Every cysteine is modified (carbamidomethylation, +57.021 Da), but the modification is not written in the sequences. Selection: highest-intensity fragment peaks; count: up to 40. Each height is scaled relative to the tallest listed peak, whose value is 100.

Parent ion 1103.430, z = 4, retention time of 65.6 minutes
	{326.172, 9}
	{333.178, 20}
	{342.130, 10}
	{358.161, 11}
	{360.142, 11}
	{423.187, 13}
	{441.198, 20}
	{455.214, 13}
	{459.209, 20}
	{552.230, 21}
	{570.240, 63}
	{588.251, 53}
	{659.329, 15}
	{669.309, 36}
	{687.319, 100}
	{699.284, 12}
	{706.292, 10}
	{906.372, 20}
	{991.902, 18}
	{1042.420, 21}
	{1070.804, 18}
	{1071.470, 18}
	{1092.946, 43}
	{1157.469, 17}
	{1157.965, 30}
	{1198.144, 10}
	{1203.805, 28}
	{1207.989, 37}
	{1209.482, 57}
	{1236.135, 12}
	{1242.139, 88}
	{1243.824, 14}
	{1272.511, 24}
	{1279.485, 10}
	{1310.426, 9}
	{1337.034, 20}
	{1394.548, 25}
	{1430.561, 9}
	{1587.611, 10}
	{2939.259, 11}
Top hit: EVETEVPVEEDES(ph)ADEETETTSTEEEKEEDAEEEDGEK
Confidence in the match: 90%
Other possibilities: -
Formula: C172H265N40O93P
Intensity explained: 77%
Peak identities:
333.178: y3
706.292: y6
906.372: y8
1279.485: y11
991.902: y17²⁺
1042.420: y18²⁺
1092.946: y19²⁺
1157.469: y20²⁺
1207.989: y21²⁺
1272.511: y22²⁺
1337.034: y23²⁺
1394.548: y24²⁺
1242.139: y32³⁺
358.161: b3
459.209: b4
588.251: b5
687.319: b6
441.198: b4-H2O
570.240: b5-H2O
669.309: b6-H2O
659.329: a6
326.172: internal EVP
342.130: internal ETE-H2O
360.142: internal ETE
455.214: internal PVEE
699.284: internal PVEEDE
1157.965: y20²⁺+i

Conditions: This one is from Arabidopsis thaliana. Sample details: strain: Col-0; genotype: wild type; material: root; treatment: abscisic acid (ABA); dose: 50 µM; time: 0 min; extract: phosphopeptide enrichment (HAMMOC). The protease here was trypsin. Run on Q Exactive, fragmented with HCD.